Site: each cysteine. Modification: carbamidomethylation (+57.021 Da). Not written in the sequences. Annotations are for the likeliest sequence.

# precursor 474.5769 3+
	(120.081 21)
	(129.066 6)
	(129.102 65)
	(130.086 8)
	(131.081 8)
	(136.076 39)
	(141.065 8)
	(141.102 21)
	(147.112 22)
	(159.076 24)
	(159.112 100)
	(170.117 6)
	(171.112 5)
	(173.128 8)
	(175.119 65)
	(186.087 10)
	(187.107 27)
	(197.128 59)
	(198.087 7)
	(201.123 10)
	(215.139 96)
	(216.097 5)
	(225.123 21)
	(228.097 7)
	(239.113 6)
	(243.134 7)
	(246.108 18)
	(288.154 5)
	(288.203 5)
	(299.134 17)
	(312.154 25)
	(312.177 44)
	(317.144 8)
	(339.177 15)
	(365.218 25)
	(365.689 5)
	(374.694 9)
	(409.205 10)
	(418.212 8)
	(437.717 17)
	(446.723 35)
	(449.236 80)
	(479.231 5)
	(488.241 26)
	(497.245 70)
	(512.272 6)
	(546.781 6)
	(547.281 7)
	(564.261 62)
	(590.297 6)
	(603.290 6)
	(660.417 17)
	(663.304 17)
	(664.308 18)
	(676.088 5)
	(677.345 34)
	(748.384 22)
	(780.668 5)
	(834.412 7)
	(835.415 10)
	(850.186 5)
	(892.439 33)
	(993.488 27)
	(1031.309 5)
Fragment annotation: 131.081 (internal-TG-CO) | 141.065 (internal-TG-H2O) | 159.076 (internal-TG) | 159.112 (internal-SV-CO) | 173.128 (internal-LS-CO) | 175.119 (y1) | 187.107 (internal-SV) | 198.087 (internal-GSA-H2O) | 201.123 (internal-LS) | 215.139 (a2) | 216.097 (internal-GSA) | 225.123 (y3^2+) | 228.097 (internal-TGS-H2O) | 243.134 (b2) | 246.108 (internal-TGS) | 288.154 (internal-SVT) | 312.154 (b3-H2O) | 312.177 (y2) | 317.144 (internal-TGSA) | 339.177 (y5^2+) | 374.694 (y6^2+) | 409.205 (y7-H2O^2+) | 418.212 (y7^2+) | 437.717 (y8-H2O^2+) | 446.723 (y8^2+) | 449.236 (y3) | 488.241 (y9-H2O^2+) | 497.245 (y9^2+) | 512.272 (b5-H2O) | 546.781 (y10^2+) | 547.281 (y10^2+ isotope) | 564.261 (y4) | 590.297 (y11^2+) | 677.345 (y5) | 748.384 (y6) | 835.415 (y7) | 892.439 (y8) | 993.488 (y9)
Shortlist: {"ELSVTGSAIN[Deamidated]HHR": "secure, 99%"}
Molecular formula: C59H96N20O21 | Intensity explained: 70% | Bonds covered: 11 of 12 | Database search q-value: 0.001 | Observed mass: 1420.709 Da | Stretches of unproven order: E1-L2

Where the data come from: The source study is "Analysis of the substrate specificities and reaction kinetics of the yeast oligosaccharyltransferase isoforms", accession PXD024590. The biological material was derived from Saccharomyces cerevisiae. Sample conditions: strain: BY4742 derivative; material: purified oligosaccharyltransferase complex; genotype: OST3 complex only (ost6 deletion, OST3 overexpression, OST4-1D4 tag); extract: tryptic peptides, EndoH deglycosylated. The protease here was trypsin. The spectra come from Q Exactive, and fragmentation was by HCD.